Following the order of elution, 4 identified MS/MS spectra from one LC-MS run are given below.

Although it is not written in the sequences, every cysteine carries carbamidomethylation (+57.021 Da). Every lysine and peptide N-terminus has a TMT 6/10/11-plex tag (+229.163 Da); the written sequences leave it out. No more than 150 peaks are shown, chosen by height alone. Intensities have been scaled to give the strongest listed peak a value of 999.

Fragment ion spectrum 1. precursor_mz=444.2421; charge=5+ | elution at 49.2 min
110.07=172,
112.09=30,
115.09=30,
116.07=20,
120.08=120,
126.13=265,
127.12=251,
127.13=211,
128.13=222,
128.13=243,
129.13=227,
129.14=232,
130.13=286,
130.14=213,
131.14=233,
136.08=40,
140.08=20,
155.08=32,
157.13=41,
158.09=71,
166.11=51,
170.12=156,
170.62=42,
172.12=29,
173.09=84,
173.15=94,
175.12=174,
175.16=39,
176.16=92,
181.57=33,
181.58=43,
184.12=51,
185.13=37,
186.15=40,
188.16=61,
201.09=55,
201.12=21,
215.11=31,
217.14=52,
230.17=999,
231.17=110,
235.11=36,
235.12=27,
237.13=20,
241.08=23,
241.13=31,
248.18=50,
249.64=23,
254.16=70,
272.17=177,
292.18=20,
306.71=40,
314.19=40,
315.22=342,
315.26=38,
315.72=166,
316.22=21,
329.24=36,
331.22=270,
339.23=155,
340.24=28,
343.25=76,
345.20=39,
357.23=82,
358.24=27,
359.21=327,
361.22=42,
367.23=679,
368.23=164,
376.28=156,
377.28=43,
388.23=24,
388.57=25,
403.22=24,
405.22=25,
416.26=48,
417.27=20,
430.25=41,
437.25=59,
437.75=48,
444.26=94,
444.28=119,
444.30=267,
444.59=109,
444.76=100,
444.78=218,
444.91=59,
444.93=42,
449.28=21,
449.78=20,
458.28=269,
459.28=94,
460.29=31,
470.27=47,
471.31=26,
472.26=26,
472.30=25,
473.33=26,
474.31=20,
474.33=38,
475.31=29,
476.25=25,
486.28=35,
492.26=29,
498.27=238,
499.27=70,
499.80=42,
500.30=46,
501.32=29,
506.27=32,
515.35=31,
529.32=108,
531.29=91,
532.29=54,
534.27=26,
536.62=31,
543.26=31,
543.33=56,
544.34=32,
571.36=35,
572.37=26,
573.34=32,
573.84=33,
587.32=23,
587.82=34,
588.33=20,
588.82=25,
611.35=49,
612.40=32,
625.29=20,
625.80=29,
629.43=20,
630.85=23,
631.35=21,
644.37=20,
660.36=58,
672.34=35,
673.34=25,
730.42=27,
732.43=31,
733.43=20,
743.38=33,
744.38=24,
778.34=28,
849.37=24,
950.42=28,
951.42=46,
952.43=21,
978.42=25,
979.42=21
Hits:
1. HMLAEEDFTREPRK, 0.90
PTMs: only the fixed ones
Precursor error: -1.6 ppm
From protein: Disks large homolog 3 (Dlg3, P70175)
Location: 391-404
Explained peaks:
| m/z | ion |
|---|---|
| 110.07 | H immonium |
| 112.09 | R-17 immonium |
| 120.08 | F immonium |
| 126.13 | tag reporter |
| 127.12 | tag reporter |
| 127.13 | tag reporter |
| 128.13 | tag reporter |
| 128.13 | tag reporter |
| 129.13 | tag reporter |
| 129.14 | tag reporter |
| 130.13 | tag reporter |
| 130.14 | tag reporter |
| 131.14 | tag reporter |
| 184.12 | b(1)^2 |
| 230.17 | intact tag |
| 231.17 | intact tag iso1 |
| 249.64 | b(2)^2 |
| 306.71 | y(3)-17^2 |
| 315.22 | y(3)^2 |
| 315.72 | y(3)^2 iso1 |
| 316.22 | y(3)^2 iso2 |
| 339.23 | a(1) |
| 340.24 | a(1) iso1 |
| 367.23 | b(1) |
| 368.23 | b(1) iso1 |
| 376.28 | y(1) |
| 377.28 | y(1) iso1 |
| 388.23 | y(7)^3 |
| 388.57 | y(7)^3 iso1 |
| 405.22 | FTR internal |
| 449.28 | y(5)-17^2 |
| 449.78 | y(5)-17^2 iso1 |
| 470.27 | a(2) |
| 498.27 | b(2) |
| 499.27 | b(2) iso1 |
| 499.80 | y(6)-17^2 |
| 500.30 | y(6)-17^2 iso1 |
| 515.35 | y(2)-17 |
| 534.27 | FTRE internal |
| 573.34 | y(7)-17^2 |
| 573.84 | y(7)-17^2 iso1 |
| 611.35 | b(3) |
| 612.40 | y(3)-17 |
| 629.43 | y(3) |
| 630.85 | y(8)-17^2 |
| 631.35 | y(8)-17^2 iso1 |

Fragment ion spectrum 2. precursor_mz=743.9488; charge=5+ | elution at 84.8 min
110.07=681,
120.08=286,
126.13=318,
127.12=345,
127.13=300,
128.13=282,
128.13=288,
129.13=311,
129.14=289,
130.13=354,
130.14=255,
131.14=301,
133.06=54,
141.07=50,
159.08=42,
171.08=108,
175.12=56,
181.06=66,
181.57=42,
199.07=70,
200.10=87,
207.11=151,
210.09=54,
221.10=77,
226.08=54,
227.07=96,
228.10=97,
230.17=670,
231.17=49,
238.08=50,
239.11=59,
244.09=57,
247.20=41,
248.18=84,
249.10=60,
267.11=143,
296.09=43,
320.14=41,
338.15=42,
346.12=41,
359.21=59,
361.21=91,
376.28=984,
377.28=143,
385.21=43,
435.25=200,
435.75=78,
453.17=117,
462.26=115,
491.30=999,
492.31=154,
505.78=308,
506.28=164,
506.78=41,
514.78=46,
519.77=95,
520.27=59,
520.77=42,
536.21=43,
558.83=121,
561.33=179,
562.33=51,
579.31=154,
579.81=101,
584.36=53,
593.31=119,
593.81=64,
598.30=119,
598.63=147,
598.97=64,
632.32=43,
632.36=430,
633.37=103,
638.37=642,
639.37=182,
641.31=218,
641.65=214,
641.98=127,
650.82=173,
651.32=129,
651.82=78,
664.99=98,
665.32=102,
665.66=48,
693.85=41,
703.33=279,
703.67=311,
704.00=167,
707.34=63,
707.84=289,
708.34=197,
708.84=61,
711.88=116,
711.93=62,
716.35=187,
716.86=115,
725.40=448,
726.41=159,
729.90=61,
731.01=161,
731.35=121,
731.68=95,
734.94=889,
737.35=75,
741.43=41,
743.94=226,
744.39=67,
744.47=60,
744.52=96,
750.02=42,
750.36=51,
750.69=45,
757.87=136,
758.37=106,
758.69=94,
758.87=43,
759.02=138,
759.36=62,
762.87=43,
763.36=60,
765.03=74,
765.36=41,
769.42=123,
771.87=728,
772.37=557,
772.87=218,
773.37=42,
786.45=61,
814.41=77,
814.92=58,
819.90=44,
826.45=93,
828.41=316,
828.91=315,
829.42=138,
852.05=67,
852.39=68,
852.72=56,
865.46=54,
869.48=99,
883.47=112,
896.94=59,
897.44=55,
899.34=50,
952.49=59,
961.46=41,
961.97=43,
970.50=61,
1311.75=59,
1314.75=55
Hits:
1. MTVAHM(ox)WFDNQIHEADTTEDQSGTSFDK, 0.90
PTMs: oxidation on M6
Precursor error: +2.8 ppm
From protein: Sodium/potassium-transporting ATPase subunit alpha-3 (Atp1a3, Q6PIC6)
Location: 376-403
Explained peaks:
| m/z | ion |
|---|---|
| 110.07 | H immonium |
| 120.08 | F immonium |
| 126.13 | tag reporter |
| 127.12 | tag reporter |
| 127.13 | tag reporter |
| 128.13 | tag reporter |
| 128.13 | tag reporter |
| 129.13 | tag reporter |
| 129.14 | tag reporter |
| 130.13 | tag reporter |
| 130.14 | tag reporter |
| 131.14 | tag reporter |
| 230.17 | intact tag |
| 231.17 | intact tag iso1 |
| 320.14 | HEA-18 internal |
| 338.15 | HEA internal |
| 346.12 | TED internal |
| 361.21 | b(1) |
| 376.28 | y(1) |
| 377.28 | y(1) iso1 |
| 385.21 | b(5)^2 |
| 453.17 | HEAD internal |
| 462.26 | b(2) |
| 491.30 | y(2) |
| 492.31 | y(2) iso1 |
| 561.33 | b(3) |
| 562.33 | b(3) iso1 |
| 598.30 | y(9)-18^2 |
| 632.36 | b(4) |
| 633.37 | b(4) iso1 |
| 638.37 | y(3) |
| 639.37 | y(3) iso1 |
| 725.40 | y(4) |
| 726.41 | y(4) iso1 |
| 741.43 | a(5) |
| 769.42 | b(5) |
| 826.45 | y(5) |
| 865.46 | y(6)-18 |
| 883.47 | y(6) |
| 952.49 | y(7)-18 |
| 970.50 | y(7) |

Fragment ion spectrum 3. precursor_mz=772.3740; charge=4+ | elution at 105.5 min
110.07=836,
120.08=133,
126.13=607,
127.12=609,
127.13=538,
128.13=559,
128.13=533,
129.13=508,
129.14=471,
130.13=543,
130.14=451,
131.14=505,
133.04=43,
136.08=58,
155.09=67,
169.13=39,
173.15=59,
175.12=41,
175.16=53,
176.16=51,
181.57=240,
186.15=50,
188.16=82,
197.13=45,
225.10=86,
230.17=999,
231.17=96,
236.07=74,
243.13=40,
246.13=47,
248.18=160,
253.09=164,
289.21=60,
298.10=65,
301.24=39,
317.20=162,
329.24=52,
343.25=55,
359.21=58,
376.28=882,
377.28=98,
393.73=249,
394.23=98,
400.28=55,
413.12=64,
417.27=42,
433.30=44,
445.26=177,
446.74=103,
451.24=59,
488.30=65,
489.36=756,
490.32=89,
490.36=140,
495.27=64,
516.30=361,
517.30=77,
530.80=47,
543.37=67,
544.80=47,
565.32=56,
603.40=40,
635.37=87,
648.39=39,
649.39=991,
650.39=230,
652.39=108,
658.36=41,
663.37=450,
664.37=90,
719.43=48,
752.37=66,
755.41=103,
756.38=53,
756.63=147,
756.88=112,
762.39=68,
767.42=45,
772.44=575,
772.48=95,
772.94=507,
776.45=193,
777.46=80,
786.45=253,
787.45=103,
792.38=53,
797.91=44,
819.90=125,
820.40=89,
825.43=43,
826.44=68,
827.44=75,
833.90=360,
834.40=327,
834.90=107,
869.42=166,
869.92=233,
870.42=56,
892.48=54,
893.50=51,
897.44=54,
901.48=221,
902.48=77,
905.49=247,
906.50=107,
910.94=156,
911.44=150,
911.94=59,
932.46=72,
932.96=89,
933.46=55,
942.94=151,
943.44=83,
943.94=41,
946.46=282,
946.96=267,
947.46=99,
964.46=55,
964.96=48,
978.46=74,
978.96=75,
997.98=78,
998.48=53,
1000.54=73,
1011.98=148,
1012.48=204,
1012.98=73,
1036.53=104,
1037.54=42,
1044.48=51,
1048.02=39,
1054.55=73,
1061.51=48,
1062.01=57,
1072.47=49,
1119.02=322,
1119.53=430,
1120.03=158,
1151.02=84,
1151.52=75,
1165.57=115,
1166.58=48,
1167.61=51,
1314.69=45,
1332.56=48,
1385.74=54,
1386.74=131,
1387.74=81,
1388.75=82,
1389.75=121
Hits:
1. SQAFIEMETREDAM(ox)AMVDHCLK, 0.98
PTMs: oxidation on M14
Precursor error: -2.5 ppm
Explained peaks:
| m/z | ion |
|---|---|
| 110.07 | H immonium |
| 120.08 | F immonium |
| 126.13 | tag reporter |
| 127.12 | tag reporter |
| 127.13 | tag reporter |
| 128.13 | tag reporter |
| 128.13 | tag reporter |
| 129.13 | tag reporter |
| 129.14 | tag reporter |
| 130.13 | tag reporter |
| 130.14 | tag reporter |
| 131.14 | tag reporter |
| 133.04 | C(cam) immonium |
| 225.10 | DH-28 internal |
| 230.17 | intact tag |
| 231.17 | intact tag iso1 |
| 243.13 | IE internal |
| 253.09 | DH internal |
| 289.21 | a(1) |
| 298.10 | HC internal |
| 317.20 | b(1) |
| 376.28 | y(1) |
| 377.28 | y(1) iso1 |
| 393.73 | y(4)^2 |
| 394.23 | y(4)^2 iso1 |
| 413.12 | DHC internal |
| 417.27 | a(2) |
| 445.26 | b(2) |
| 451.24 | y(5)^2 |
| 488.30 | a(3) |
| 489.36 | y(2) |
| 490.36 | y(2) iso1 |
| 516.30 | b(3) |
| 517.30 | b(3) iso1 |
| 635.37 | a(4) |
| 649.39 | y(3) |
| 650.39 | y(3) iso1 |
| 663.37 | b(4) |
| 664.37 | b(4) iso1 |
| 756.38 | precursor-64^4 |
| 756.63 | precursor-64^4 iso1 |
| 756.88 | precursor-64^4 iso2 |
| 776.45 | b(5) |
| 777.46 | b(5) iso1 |
| 786.45 | y(4) |
| 787.45 | y(4) iso1 |
| 833.90 | b(12)^2 |
| 834.40 | b(12)^2 iso1 |
| 834.90 | b(12)^2 iso2 |
| 869.42 | b(13)^2 |
| 869.92 | b(13)^2 iso1 |
| 870.42 | b(13)^2 iso2 |
| 901.48 | y(5) |
| 902.48 | y(5) iso1 |
| 905.49 | b(6) |
| 906.50 | b(6) iso1 |
| 910.94 | y(13)^2 |
| 911.44 | y(13)^2 iso1 |
| 911.94 | y(13)^2 iso2 |
| 942.94 | b(14)^2 |
| 943.44 | b(14)^2 iso1 |
| 943.94 | b(14)^2 iso2 |
| 978.46 | b(15)^2 |
| 978.96 | b(15)^2 iso1 |
| 1000.54 | y(6) |
| 1036.53 | b(7) |
| 1037.54 | b(7) iso1 |
| 1151.02 | b(18)^2 |
| 1151.52 | b(18)^2 iso1 |
| 1165.57 | b(8) |
| 1166.58 | b(8) iso1 |

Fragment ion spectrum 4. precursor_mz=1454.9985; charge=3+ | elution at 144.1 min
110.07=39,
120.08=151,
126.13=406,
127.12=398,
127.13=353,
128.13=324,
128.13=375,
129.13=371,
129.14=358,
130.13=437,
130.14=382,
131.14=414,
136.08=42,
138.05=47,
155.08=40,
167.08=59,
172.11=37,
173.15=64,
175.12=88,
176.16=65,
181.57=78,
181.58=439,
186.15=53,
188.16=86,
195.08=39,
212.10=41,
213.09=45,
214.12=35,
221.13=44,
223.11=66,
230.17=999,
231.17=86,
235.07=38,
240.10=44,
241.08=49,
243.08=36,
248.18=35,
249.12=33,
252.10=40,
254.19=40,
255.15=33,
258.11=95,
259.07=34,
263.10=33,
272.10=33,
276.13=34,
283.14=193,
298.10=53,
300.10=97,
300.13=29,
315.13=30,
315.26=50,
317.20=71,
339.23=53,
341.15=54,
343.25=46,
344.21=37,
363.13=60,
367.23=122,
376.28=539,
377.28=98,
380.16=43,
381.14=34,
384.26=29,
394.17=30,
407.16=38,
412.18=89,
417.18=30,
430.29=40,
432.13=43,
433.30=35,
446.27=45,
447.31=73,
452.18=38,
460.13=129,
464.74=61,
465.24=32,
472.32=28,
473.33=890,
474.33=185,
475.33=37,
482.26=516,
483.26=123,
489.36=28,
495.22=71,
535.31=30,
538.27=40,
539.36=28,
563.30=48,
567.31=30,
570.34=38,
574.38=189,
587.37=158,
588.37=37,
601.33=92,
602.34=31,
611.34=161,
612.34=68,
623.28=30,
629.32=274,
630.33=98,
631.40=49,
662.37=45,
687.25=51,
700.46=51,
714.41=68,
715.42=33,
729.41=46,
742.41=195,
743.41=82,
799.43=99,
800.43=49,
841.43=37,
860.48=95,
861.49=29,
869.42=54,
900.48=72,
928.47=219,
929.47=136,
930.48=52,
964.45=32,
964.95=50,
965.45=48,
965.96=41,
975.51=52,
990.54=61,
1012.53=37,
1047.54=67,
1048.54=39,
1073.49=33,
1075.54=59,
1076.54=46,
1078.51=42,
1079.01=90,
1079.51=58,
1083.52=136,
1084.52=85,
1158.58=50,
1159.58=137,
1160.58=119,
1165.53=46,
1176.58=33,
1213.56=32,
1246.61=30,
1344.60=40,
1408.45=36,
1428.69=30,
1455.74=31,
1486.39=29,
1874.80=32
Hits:
1. HDFIGEFTSTFQEM(ox)QEGTANPGQEM(ox)QWDCINPK, 0.90
PTMs: oxidation on M14 and oxidation on M25
Precursor error: +0.6 ppm
From protein: Copine-6 (Cpne6, Q9Z140)
Location: 236-268
Explained peaks:
| m/z | ion |
|---|---|
| 110.07 | H immonium |
| 120.08 | F immonium |
| 126.13 | tag reporter |
| 127.12 | tag reporter |
| 127.13 | tag reporter |
| 128.13 | tag reporter |
| 128.13 | tag reporter |
| 129.13 | tag reporter |
| 129.14 | tag reporter |
| 130.13 | tag reporter |
| 130.14 | tag reporter |
| 131.14 | tag reporter |
| 230.17 | intact tag |
| 231.17 | intact tag iso1 |
| 283.14 | ANP internal |
| 315.13 | QEG internal |
| 339.23 | a(1) |
| 367.23 | b(1) |
| 376.28 | y(1) |
| 377.28 | y(1) iso1 |
| 412.18 | PGQE internal |
| 464.74 | b(6)^2 |
| 465.24 | b(6)^2 iso1 |
| 473.33 | y(2) |
| 474.33 | y(2) iso1 |
| 475.33 | y(2) iso2 |
| 482.26 | b(2) |
| 483.26 | b(2) iso1 |
| 538.27 | b(7)^2 |
| 570.34 | y(3)-17 |
| 587.37 | y(3) |
| 588.37 | y(3) iso1 |
| 601.33 | a(3) |
| 602.34 | a(3) iso1 |
| 629.32 | b(3) |
| 630.33 | b(3) iso1 |
| 700.46 | y(4) |
| 714.41 | a(4) |
| 715.42 | a(4) iso1 |
| 742.41 | b(4) |
| 743.41 | b(4) iso1 |
| 799.43 | b(5) |
| 800.43 | b(5) iso1 |
| 860.48 | y(5) |
| 861.49 | y(5) iso1 |
| 900.48 | a(6) |
| 928.47 | b(6) |
| 929.47 | b(6) iso1 |
| 930.48 | b(6) iso2 |
| 975.51 | y(6) |
| 1047.54 | a(7) |
| 1048.54 | a(7) iso1 |
| 1075.54 | b(7) |
| 1076.54 | b(7) iso1 |
| 1158.58 | b(8)-18 |
| 1176.58 | b(8) |

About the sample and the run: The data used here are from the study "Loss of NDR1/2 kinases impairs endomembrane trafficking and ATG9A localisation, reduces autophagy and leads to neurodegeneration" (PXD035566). Sampled organism(s): Mus musculus. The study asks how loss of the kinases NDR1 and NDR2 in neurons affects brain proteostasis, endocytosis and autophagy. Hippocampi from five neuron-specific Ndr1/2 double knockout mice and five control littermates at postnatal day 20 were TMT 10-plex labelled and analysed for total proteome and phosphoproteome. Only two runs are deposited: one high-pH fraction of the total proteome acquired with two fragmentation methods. Hippocampus lysis, trypsin digestion, TMT 10-plex labelling, pooling, C18 cleanup, sequential TiO2/Fe-NTA phosphoenrichment (flow-through for total proteome), high-pH reversed-phase fractionation; DDA on Orbitrap Eclipse with HCD MS2 or SPS MS3. Conditions of this sample: strain: C57BL/6J background; material: hippocampus; time: postnatal day 20; extract: total proteome (phospho-enrichment flow-through), high-pH reversed-phase fraction; tmt mix: 5 control and 5 Ndr1/2 double knockout hippocampi; fraction: high-pH fraction 4. The protease used was trypsin. Mass spectrometer Orbitrap Eclipse, fragmentation HCD.